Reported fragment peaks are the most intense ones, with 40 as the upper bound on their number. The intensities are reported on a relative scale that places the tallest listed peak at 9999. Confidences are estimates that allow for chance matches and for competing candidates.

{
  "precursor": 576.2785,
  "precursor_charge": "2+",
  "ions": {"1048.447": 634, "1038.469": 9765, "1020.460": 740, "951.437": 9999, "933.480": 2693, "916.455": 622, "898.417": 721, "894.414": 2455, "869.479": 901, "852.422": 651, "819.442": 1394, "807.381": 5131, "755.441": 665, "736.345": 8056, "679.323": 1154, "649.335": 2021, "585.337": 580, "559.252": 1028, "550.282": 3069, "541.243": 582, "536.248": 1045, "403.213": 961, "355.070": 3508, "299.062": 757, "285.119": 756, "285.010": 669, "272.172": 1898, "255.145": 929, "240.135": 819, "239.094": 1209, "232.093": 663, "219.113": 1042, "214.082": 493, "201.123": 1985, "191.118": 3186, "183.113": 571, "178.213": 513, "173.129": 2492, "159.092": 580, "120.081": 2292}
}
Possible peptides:
#1 LSGSAGEFMPR (confidence 99%)
Monoisotopic mass: 1150.5441 Da
Error: -1.4 ppm
Share of listed intensity explained: 67%
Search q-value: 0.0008
Neutral mass: 1150.542 Da
Labelled peaks: y2 = 272.17 | y3 = 403.21 | y4 = 550.28 | y5 = 679.32 | y6 = 736.35 | y7 = 807.38 | y8 = 894.41 | y9 = 951.44 | y10 = 1038.47 | b2 = 201.12 | y2-NH3 = 255.15 | y10-H2O = 1020.46 | b2-H2O = 183.11 | b3-H2O = 240.14 | a2 = 173.13 | int. SGS-H2O = 214.08 | int. SGS = 232.09 | F immonium = 120.08

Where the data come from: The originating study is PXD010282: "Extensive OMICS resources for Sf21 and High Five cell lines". Species listed for the study: Spodoptera frugiperda and Trichoplusia ni. Conditions of this sample: strain: High Five; material: cells; extract: tryptic peptides, high pH reversed-phase prefractionated; method: MaxQuant Andromeda peak list, HCD FTMS. Proteins were digested with trypsin. These are deconvoluted peaks, so an ion of higher charge, the precursor included, can appear at its 1+ m/z.